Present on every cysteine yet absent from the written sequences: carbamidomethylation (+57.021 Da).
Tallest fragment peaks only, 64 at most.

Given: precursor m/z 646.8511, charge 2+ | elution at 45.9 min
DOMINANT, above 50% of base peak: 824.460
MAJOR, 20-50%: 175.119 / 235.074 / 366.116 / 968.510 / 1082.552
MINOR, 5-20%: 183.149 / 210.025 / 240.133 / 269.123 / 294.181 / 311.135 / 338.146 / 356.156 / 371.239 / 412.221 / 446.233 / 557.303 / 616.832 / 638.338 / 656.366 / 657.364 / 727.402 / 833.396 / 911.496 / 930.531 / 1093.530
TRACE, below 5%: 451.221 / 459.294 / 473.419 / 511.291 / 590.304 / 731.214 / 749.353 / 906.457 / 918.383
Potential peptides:
#1 LPNGSPAVGEPVR - very strong
Elemental formula: C56H93N17O18 | Precursor mass error: -0.6 ppm | Explained intensity: 57% | Cleavages seen: 10 of 12 | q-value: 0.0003 | Protein's organism: Salmo salar | Observed mass: 1291.688 Da
Interpreted peaks:
824.460 y8
1082.552 y11
968.510 y10
175.119 y1
371.239 y3
638.338 prec-NH3²⁺
557.303 y5
911.496 y9
183.149 a2
269.123 int. PNG
356.156 int. PNGS
727.402 y7
656.366 y6
590.304 y12²⁺
451.221 b5-H2O

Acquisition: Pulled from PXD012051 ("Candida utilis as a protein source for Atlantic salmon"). The material is from Salmo salar. Experimental condition: material: blood plasma. The digestion used trypsin. Acquisition was done on Q Exactive.